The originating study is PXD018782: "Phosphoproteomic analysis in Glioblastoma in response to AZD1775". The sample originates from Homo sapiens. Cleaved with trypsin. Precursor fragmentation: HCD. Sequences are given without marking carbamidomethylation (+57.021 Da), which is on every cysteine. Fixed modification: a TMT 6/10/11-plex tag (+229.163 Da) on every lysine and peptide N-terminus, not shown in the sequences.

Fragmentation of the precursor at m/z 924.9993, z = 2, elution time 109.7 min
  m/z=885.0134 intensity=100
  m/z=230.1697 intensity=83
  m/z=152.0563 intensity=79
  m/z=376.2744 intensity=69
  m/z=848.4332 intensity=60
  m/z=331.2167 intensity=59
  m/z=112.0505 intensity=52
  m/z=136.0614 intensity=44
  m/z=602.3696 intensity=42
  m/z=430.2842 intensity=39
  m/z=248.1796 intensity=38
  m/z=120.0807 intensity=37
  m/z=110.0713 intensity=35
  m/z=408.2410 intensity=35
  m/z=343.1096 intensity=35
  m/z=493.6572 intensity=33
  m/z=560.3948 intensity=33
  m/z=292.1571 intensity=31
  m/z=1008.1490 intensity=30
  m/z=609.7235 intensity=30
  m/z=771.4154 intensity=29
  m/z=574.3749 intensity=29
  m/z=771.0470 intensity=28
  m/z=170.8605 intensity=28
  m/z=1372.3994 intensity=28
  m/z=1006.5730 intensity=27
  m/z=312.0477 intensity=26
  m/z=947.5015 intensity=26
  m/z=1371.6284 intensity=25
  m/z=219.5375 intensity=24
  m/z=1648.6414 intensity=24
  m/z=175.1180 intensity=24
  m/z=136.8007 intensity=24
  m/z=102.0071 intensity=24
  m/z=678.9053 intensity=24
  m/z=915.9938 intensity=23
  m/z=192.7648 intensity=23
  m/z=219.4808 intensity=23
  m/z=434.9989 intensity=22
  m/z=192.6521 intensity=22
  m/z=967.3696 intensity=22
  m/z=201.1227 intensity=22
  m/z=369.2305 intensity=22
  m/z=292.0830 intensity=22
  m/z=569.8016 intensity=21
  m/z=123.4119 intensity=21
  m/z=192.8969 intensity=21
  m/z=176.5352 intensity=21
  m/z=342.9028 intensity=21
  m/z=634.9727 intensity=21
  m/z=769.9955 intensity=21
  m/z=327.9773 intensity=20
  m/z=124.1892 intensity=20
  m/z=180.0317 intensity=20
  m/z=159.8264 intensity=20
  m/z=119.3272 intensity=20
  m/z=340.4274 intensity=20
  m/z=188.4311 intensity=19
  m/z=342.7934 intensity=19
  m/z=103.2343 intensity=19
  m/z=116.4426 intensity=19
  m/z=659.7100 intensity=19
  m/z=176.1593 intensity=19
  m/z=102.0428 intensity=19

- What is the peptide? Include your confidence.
  TVTAMDVVY(ph)ALK
Conf.: high, 99%
Also possible: none in contention

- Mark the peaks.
  376.2744	y1
560.3948	y3
331.2167	b1
430.2842	b2
602.3696	b4
848.4332	b6
947.5015	b7
574.3749	a4
915.9938	parent-H2O^2
230.1697	whole tag

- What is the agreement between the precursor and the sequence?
  Compared with the calculated m/z (925.0010), the error amounts to -1.8 ppm.

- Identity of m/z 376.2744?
  The signal at m/z 376.2744 is annotated y1: the last residue (K), charge 1+.